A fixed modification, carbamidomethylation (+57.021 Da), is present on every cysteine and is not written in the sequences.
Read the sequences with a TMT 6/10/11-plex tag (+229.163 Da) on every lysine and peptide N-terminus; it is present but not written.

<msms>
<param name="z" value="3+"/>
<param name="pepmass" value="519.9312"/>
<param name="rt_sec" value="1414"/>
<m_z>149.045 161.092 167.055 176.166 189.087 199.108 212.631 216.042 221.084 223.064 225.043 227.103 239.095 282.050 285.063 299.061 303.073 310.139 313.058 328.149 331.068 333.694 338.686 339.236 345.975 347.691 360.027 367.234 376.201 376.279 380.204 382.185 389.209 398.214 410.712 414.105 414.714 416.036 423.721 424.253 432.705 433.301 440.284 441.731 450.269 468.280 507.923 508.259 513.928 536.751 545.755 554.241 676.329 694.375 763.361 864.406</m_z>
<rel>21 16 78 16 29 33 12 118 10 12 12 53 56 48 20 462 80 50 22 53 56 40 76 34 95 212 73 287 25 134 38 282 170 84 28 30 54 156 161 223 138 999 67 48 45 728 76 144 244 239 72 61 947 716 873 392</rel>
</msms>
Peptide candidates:
#1 HTPETSY(+79.97)GK | 0.99
Modified residues: phosphorylation on Y7; Monoisotopic mass: 1556.7642 Da; Mass error: +4.9 ppm; Matched intensity: 80%; Backbone bonds with an ion: 7 of 8; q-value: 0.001; Organism: Homo sapiens; Neutral mass: 1556.772 Da; Order taken from the database: P3-E4
Fragment assignments:
* 376.279 = y1
* 433.301 = y2
* 676.329 = y3
* 763.361 = y4
* 382.185 = y4++
* 864.406 = y5
* 432.705 = y5++
* 545.755 = y7++
* 367.234 = b1
* 468.280 = b2
* 694.375 = b4
* 347.691 = b4++
* 398.214 = b5++
* 441.731 = b6++
* 536.751 = y7-H2O++
* 450.269 = b2-H2O
* 338.686 = b4-H2O++
* 389.209 = b5-H2O++
* 554.241 = b7-H2O++
* 339.236 = a1
* 440.284 = a2
* 513.928 = prec-H2O+++
* 161.092 = int. TS-CO
* 189.087 = int. TS
* 199.108 = int. TP
* 227.103 = int. PE
* 303.073 = int. SY(+79.97)-CO
* 310.139 = int. TPE-H2O
* 313.058 = int. SY(+79.97)-H2O
* 328.149 = int. TPE
* 331.068 = int. SY(+79.97)
* 216.042 = imm Y(ph)

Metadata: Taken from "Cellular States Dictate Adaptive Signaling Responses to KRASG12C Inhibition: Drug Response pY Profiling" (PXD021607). Sampled organism(s): Homo sapiens. The study asks how KRAS G12C mutant lung cancer cell lines adapt their signaling after short-term treatment with the covalent KRAS G12C inhibitor ARS-1620. Phosphotyrosine peptides from untreated and treated cell lines were enriched, TMT-multiplexed and profiled to compare signaling between epithelial and mesenchymal subtypes. Experimental condition: material: KRAS G12C lung cancer cell lines; genotype: KRAS G12C; extract: phosphotyrosine peptide enrichment (anti-pY-1000 and IMAC). The protease used was trypsin. Instrument: Q Exactive.